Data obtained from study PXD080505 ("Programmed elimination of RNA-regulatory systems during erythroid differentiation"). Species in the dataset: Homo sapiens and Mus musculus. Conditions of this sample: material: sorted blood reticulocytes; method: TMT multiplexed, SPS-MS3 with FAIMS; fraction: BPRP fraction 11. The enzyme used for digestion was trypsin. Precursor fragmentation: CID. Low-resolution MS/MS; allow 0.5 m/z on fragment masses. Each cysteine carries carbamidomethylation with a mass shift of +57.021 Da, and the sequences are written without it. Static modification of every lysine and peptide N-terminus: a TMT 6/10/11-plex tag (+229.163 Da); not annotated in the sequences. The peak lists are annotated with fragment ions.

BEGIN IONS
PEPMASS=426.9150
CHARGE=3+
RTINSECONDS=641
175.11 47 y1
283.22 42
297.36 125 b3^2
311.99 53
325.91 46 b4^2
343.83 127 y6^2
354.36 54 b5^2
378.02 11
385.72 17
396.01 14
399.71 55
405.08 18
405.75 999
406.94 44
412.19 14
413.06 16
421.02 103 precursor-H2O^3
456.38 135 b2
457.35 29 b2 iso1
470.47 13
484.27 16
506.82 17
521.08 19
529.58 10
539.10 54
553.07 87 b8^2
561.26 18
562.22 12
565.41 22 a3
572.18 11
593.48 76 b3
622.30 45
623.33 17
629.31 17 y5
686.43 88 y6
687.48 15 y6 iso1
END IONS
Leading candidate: ILHGGM(+15.99)IHR (99%)
Mods: oxidation on M6
Formula: C53[13C]4H96N17[15N]O13S
Calculated monoisotopic mass: 1277.7230 Da
Precursor error: +0.2 ppm
Share of listed intensity explained: 39%
Bond coverage: 5 of 8
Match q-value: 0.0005
Precursor neutral mass: 1277.723 Da
Order not fixed by the main ion series: I1-L2, M6-H8